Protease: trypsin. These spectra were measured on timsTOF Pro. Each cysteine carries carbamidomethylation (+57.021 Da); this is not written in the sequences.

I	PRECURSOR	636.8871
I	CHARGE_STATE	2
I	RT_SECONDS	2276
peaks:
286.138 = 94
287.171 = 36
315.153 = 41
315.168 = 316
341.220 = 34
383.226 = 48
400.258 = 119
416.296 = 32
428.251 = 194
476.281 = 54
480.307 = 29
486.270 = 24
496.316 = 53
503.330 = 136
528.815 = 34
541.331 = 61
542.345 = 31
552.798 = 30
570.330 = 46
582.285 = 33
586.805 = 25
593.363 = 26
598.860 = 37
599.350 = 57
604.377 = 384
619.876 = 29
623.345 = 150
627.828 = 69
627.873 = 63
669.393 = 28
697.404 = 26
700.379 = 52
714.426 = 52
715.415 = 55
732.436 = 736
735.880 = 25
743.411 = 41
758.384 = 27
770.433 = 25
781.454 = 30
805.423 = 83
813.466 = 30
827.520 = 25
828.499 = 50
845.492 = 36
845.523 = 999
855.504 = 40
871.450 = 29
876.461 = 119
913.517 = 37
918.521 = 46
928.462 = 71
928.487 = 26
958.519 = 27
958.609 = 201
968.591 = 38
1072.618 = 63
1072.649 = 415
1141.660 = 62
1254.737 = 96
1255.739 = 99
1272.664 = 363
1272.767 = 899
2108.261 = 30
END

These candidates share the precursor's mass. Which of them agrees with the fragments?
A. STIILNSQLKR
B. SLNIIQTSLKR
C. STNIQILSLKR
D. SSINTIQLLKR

SLNIIQTSLKR, labeled B. Matched b and y ions: 2 for A, 13 for B, 4 for C and 2 for D.

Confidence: 99%
Peak assignments:
m/z 845.523: y7
m/z 1272.767: p
m/z 732.436: y6
m/z 1072.649: y9
m/z 604.377: y5
m/z 315.168: b3
m/z 958.609: y8
m/z 428.251: b4
m/z 503.330: y4
m/z 400.258: a4
m/z 627.873: p-H2O^2
m/z 541.331: b5
m/z 715.415: y6-NH3
m/z 714.426: y6-H2O
m/z 828.499: y7-NH3
m/z 287.171: a3
m/z 341.220: int(LNI)
m/z 416.296: y3
m/z 669.393: b6
m/z 593.363: y10^2
m/z 827.520: y7-H2O
m/z 770.433: b7